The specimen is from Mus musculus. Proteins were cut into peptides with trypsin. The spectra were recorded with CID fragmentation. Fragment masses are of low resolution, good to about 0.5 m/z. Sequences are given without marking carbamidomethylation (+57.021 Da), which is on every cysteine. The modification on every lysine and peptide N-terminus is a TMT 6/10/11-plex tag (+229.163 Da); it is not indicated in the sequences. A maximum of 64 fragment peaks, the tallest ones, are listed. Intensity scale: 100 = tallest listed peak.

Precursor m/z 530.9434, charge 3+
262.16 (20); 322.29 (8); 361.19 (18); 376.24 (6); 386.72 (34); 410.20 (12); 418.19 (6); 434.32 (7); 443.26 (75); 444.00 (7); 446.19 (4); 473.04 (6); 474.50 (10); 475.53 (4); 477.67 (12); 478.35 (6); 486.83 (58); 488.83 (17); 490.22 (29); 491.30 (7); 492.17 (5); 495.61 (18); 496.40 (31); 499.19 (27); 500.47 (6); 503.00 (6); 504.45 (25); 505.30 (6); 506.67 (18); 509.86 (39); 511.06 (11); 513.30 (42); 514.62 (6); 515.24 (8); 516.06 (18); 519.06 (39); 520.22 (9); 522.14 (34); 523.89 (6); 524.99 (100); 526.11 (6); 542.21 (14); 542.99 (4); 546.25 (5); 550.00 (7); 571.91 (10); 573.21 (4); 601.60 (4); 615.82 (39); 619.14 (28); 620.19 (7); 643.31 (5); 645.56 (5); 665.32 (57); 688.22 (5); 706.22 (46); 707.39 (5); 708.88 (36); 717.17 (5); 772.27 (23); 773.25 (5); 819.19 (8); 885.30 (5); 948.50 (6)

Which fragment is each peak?
mz,ion
262.16,y2 +SR
361.19,y3 +V
490.22,y4 +E
619.14,y5 +E
706.22,y6 +S
819.19,y7 +L
410.20,y7 2+
948.50,y8 +E
474.50,y8 2+
418.19,b2 +TS
515.24,b3 +P
643.31,b4 +Q
772.27,b5 +E
885.30,b6 +L
443.26,b6 2+
486.83,b7 2+ +S
615.82,b9 2+ +EE
665.32,b10 2+ +V
708.88,b11 2+ +S
477.67,b7-H2O 2+
542.21,b8-H2O 2+
524.99,precursor-H2O 3+
491.30,y4 isotope
620.19,y5 isotope
707.39,y6 isotope
773.25,b5 isotope

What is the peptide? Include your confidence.
TSPQELSEEVSR (confidence 99%)

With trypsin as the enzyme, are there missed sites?
Zero.

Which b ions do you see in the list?
b2, b3, b4, b5, b6, b7, b9, b10 and b11.